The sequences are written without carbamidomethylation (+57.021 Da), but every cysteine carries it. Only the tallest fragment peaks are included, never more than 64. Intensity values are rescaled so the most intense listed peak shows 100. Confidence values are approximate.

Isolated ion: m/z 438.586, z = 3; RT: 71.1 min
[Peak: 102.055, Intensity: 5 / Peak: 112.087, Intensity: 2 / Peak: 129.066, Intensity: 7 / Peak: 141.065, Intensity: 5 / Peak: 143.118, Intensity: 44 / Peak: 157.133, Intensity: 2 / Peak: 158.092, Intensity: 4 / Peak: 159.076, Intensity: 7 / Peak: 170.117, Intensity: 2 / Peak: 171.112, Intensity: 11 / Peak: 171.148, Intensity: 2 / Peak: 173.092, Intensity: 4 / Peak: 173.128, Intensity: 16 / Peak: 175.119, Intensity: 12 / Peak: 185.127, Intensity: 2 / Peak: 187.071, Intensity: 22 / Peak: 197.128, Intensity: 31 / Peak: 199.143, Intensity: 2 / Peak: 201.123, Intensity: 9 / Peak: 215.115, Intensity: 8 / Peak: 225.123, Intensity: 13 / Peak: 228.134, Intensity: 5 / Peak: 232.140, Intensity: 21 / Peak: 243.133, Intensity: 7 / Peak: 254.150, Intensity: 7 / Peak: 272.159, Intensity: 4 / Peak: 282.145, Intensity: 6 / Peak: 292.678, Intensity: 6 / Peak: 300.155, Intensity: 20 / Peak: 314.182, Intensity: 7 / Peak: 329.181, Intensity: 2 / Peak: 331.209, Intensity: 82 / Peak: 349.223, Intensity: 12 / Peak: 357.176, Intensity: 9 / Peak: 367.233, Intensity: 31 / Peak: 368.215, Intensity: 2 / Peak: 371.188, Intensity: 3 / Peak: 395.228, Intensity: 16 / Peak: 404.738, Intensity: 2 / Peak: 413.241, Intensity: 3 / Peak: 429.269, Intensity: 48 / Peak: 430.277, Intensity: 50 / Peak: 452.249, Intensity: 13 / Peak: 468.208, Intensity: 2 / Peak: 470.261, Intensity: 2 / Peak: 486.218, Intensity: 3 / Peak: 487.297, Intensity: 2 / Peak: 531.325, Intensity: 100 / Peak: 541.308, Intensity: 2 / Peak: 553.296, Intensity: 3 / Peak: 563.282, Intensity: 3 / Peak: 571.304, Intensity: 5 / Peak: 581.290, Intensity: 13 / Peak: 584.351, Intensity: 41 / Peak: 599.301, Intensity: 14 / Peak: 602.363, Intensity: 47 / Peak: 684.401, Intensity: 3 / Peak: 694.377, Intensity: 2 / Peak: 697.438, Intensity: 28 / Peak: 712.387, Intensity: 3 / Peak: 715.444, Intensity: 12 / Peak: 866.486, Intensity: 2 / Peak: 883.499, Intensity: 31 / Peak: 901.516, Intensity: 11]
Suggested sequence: EIGIGELATVVGR (confidence 0.99)
PTMs: none | Chemical formula: C57H100N16O19 | Monoisotopic mass: 1312.7351 Da | Share of listed intensity explained: 82% | Backbone bonds with an ion: 11 of 12 | Residues whose order the peaks leave open: E1-I2
Matched peaks: a1 102.055 | imm R-17 112.087 | internal IG-28 143.118 | internal LA-28 157.133 | y1-17 158.092 | internal GE-28 159.076 | internal IG 171.112 | internal VV-28 171.148 | internal AT 173.092 | internal TV-28 173.128 | y1 175.119 | internal LA 185.127 | internal GE 187.071 | internal VV 199.143 | internal TV 201.123 | y2-17 215.115 | b2-18 225.123 | internal GIG 228.134 | y2 232.140 | b2 243.133 | a3 272.159 | b3-18 282.145 | y6-18^2 292.678 | b3 300.155 | y3-17 314.182 | y3 331.209 | y7-18^2 349.223 | internal GIGE 357.176 | b4-18 395.228 | b4 413.241 | y4 430.277 | b5-18 452.249 | b5 470.261 | y5 531.325 | a6 571.304 | b6-18 581.290 | y6-18 584.351 | b6 599.301 | y6 602.363 | b7-18 694.377 | y7-18 697.438 | b7 712.387 | y7 715.444 | y9-18 883.499 | y9 901.516

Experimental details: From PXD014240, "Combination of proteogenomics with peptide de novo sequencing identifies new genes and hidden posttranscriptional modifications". This one is from Sordaria macrospora. Protein digestion was performed with trypsin.